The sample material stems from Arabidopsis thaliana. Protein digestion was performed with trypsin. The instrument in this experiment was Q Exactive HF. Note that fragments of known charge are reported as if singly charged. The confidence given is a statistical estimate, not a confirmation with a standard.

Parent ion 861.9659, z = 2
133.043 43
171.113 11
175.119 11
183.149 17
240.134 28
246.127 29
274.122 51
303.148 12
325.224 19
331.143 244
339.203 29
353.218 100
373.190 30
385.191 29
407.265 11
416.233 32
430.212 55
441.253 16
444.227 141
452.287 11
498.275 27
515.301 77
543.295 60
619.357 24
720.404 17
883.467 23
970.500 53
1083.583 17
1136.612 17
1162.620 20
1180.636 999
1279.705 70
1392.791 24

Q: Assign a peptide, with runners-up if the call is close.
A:
1. GLC(+57.02)LVPISYTPIAYR [confident, 99%]

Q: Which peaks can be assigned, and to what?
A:
* 175.119 = y1
* 619.357 = y5
* 720.404 = y6
* 883.467 = y7
* 970.500 = y8
* 1083.583 = y9
* 1180.636 = y10
* 1279.705 = y11
* 1392.791 = y12
* 171.113 = b2
* 331.143 = b3
* 444.227 = b4
* 543.295 = b5
* 1162.620 = y10-H2O
* 303.148 = a3
* 416.233 = a4
* 515.301 = a5
* 246.127 = LC(+57.02)-CO internal
* 274.122 = LC(+57.02) internal
* 373.190 = C(+57.02)LV internal
* 133.043 = immonium C(cam)

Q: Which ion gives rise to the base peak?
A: At m/z 1180.636 the ion is y10, which denotes the last 10 residues (PISYTPIAYR), charge 1+.

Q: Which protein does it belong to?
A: Transcription factor bHLH111 (BHLH111, Q9FYJ6), residues 287 to 301 (not unique: other genes encoding it, 2).